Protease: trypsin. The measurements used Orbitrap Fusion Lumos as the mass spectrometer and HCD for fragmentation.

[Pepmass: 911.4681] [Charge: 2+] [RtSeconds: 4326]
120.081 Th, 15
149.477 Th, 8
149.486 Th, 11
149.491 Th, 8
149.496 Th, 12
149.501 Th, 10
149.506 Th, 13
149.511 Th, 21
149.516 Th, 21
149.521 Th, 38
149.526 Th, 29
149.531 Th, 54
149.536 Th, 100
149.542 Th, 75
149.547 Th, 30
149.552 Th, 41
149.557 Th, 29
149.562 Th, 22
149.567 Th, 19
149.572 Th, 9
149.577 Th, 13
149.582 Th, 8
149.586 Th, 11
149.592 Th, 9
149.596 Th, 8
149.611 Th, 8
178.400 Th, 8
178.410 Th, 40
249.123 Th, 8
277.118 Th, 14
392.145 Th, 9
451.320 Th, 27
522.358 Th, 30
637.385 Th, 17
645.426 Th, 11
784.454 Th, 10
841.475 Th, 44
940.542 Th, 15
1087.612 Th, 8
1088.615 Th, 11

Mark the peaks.
451.320 [y1 +K[+304.2071]] | 522.358 [y2 +A] | 637.385 [y3 +D] | 784.454 [y4 +F] | 841.475 [y5 +G] | 940.542 [y6 +V] | 1087.612 [y7 +F] | 277.118 [b2 +FE] | 392.145 [b3 +D] | 249.123 [a2] | 120.081 [Imm-F]

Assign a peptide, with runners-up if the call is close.
FEDTLEFVGFDAK[+304.2071] (firm)

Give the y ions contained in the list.
y1, y2, y3, y4, y5, y6 and y7.

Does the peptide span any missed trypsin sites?
No missed sites.

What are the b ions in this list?
b2 and b3.

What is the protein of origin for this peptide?
Cullin-4B (CUL4B, Q13620), residues 121 to 133.